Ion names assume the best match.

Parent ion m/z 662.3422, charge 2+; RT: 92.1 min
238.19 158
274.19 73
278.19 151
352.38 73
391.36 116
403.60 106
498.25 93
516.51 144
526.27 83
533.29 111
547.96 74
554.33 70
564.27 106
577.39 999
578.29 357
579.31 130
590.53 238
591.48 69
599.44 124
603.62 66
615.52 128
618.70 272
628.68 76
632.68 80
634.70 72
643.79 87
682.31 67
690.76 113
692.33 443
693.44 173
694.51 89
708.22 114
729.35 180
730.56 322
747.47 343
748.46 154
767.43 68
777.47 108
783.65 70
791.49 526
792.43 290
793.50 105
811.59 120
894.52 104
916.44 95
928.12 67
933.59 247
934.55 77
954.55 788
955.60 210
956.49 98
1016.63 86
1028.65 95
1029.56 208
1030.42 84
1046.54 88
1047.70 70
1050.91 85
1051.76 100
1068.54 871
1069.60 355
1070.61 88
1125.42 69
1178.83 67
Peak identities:
y2	278.19
y3	391.36
y4	577.39
y5	692.33
y6	791.49
y7	954.55
y8	1068.54
b4	533.29
b6	747.47
b7	933.59
b8	1046.54
b2-H2O	238.19
b3-H2O	352.38
b6-H2O	729.35
b7-NH3	916.44
b8-H2O	1028.65
b8-NH3	1029.56
y4 M+1	578.29
y5 M+1	693.44
b6 M+1	748.46
y6 M+1	792.43
b7 M+1	934.55
y7 M+1	955.60
b8-NH3 M+1	1030.42
b8 M+1	1047.70
y8 M+1	1069.60
Sequence: (+27.99)-VKNYVDWIMK [likely, 70%] / VK(+27.99)NYVDWIMK [unlikely, 20%]
The fragments leave the site open.
Protein match: Complement C1s subcomponent (C1S, P09871)
Position in protein: 668-677
Measured neutral mass: 1322.670 Da

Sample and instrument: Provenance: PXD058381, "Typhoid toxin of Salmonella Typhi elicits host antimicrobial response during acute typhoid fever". The sample material stems from Homo sapiens. Plasma proteomics of human participants challenged with wild-type toxigenic or toxin-negative Salmonella Typhi, compared with uninfected baseline samples. The study asks which host proteins are released in response to typhoid toxin during bacteraemia. Sample details: material: blood plasma, immunodepleted of 14 abundant proteins. Digestion protease: trypsin. Recorded with CID fragmentation (instrument: LTQ Orbitrap Elite). Low-resolution MS/MS; allow 0.5 m/z on fragment masses.